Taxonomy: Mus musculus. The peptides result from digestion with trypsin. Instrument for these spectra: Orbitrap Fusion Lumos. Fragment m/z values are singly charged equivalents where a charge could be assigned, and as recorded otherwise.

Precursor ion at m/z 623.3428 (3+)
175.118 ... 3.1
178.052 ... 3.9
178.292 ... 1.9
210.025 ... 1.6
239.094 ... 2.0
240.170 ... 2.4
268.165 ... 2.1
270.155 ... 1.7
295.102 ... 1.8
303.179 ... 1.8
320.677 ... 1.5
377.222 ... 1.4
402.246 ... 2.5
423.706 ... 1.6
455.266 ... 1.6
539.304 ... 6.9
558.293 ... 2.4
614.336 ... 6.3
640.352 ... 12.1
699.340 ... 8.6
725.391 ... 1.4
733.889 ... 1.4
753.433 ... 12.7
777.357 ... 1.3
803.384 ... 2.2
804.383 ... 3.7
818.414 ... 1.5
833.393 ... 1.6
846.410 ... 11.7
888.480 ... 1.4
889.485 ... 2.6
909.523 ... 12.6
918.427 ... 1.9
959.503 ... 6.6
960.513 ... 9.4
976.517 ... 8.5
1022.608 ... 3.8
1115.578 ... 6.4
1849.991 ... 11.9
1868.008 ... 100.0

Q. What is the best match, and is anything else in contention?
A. ARVEENFLK(+27.99)LTHVQR
Probability: 90%

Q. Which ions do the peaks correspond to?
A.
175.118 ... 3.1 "y1"
178.052 ... 3.9 "unassigned"
178.292 ... 1.9 "unassigned"
210.025 ... 1.6 "unassigned"
239.094 ... 2.0 "unassigned"
240.170 ... 2.4 "unassigned"
268.165 ... 2.1 "unassigned"
270.155 ... 1.7 "y4²⁺"
295.102 ... 1.8 "unassigned"
303.179 ... 1.8 "y2"
320.677 ... 1.5 "y5²⁺"
377.222 ... 1.4 "y6²⁺"
402.246 ... 2.5 "y3"
423.706 ... 1.6 "b7²⁺"
455.266 ... 1.6 "y7²⁺"
539.304 ... 6.9 "y4"
558.293 ... 2.4 "b9²⁺"
614.336 ... 6.3 "unassigned"
640.352 ... 12.1 "y5"
699.340 ... 8.6 "b6"
725.391 ... 1.4 "unassigned"
733.889 ... 1.4 "b12²⁺"
753.433 ... 12.7 "y6"
777.357 ... 1.3 "unassigned"
803.384 ... 2.2 "unassigned"
804.383 ... 3.7 "unassigned"
818.414 ... 1.5 "a7"
833.393 ... 1.6 "unassigned"
846.410 ... 11.7 "b7"
888.480 ... 1.4 "unassigned"
889.485 ... 2.6 "unassigned"
909.523 ... 12.6 "y7"
918.427 ... 1.9 "unassigned"
959.503 ... 6.6 "b8"
960.513 ... 9.4 "unassigned"
976.517 ... 8.5 "unassigned"
1022.608 ... 3.8 "y8"
1115.578 ... 6.4 "b9"
1849.991 ... 11.9 "unassigned"
1868.008 ... 100.0 "parent"

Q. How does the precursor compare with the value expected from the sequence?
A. By calculation the m/z is 623.3428, which means an error of +0.1 ppm.

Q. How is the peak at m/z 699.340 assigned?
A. At m/z 699.340 the ion is b6, which denotes the first 6 residues (ARVEEN), charge 1+.

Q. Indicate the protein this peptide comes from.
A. PAT complex subunit CCDC47 (Ccdc47, Q9D024), residues 411 to 425.

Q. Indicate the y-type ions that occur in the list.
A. y1, y2, y3, y4, y5, y6, y7 and y8.